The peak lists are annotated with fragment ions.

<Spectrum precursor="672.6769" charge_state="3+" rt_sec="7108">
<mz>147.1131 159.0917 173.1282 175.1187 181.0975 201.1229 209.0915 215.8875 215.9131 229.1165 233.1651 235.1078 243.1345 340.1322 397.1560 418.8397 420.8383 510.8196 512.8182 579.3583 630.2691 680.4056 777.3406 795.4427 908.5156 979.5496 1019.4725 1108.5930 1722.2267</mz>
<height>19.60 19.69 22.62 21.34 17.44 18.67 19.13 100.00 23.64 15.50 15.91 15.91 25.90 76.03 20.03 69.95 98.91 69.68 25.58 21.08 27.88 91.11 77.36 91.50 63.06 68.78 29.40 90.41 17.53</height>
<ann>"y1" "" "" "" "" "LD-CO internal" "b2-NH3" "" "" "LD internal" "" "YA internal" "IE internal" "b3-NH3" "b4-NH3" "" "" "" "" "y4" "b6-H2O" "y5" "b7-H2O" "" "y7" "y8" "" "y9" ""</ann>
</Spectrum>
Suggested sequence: QPMGYAFIEALDTYIRK, 90%
Modifications: none
Error: -4.8 ppm
Explained intensity: 51%
Backbone bonds with an ion: 6 of 16
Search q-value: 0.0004
Protein's organism: Streptococcus mutans
Measured neutral mass: 2015.009 Da

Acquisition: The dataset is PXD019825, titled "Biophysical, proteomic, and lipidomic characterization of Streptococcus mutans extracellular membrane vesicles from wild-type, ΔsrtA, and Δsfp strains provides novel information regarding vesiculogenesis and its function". The sample was prepared from Streptococcus mutans serotype C. Recorded for this sample: material: cytoplasmic membrane; medium: Terleckyj defined medium; genotype: srtA deletion. The peptides result from digestion with trypsin. The mass spectrometer was Q Exactive HF.